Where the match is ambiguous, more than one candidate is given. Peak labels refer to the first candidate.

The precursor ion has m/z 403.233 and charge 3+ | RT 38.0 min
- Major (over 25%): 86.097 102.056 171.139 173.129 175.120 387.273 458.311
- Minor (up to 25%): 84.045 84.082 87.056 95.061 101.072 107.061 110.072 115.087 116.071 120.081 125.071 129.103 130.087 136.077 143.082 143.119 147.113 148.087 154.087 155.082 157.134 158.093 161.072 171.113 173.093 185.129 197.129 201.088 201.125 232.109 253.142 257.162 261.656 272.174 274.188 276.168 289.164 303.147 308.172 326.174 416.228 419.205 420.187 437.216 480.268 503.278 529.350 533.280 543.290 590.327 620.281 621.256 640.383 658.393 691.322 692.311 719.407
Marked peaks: 175.120 [y1] | 274.188 [y2] | 387.273 [y3] | 458.311 [y4] | 529.350 [y5] | 658.393 [y6] | 171.113 [b1] | 308.172 [b2] | 437.216 [b3] | 158.093 [y1-NH3] | 257.162 [y2-NH3] | 640.383 [y6-H2O] | 419.205 [b3-H2O] | 420.187 [b3-NH3] | 143.119 [a1] | 115.087 [internal-AA-CO] | 143.082 [internal-AA] | 157.134 [internal-AI-CO] | 173.093 [internal-EA-CO] | 185.129 [internal-AI] | 201.088 [internal-EA] | 84.045 [imm(E-H2O)] | 84.082 [imm(K-NH3)] | 86.097 [imm(L/I)] | 102.056 [imm(E)] | 110.072 [imm(H)]
Possible sequences:
1. (+42.01)-KHEIEAAIVR (very likely)
Chemical formula: C53H90N16O16
Intensity explained: 55%
Bonds covered: 9 of 9
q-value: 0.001
Observed mass: 1206.677 Da
Order taken from the database: none

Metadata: Organisms in this study: Homo sapiens and Mus musculus. PSD fractionation (sucrose/Triton/deoxycholate) or antibody immunoprecipitation from cortex lysate; SDS-PAGE, gel slices trypsin-digested, peptides extracted, stage-tip desalting; nanoLC (EASY-nLC1200) on Q Exactive Plus Orbitrap. Experimental condition: material: cortex; genotype: wild type; treatment: immunoprecipitation with anti-CUL3; time: adult; extract: immunoprecipitate. Protein cleavage by trypsin. The fragmentation method was HCD.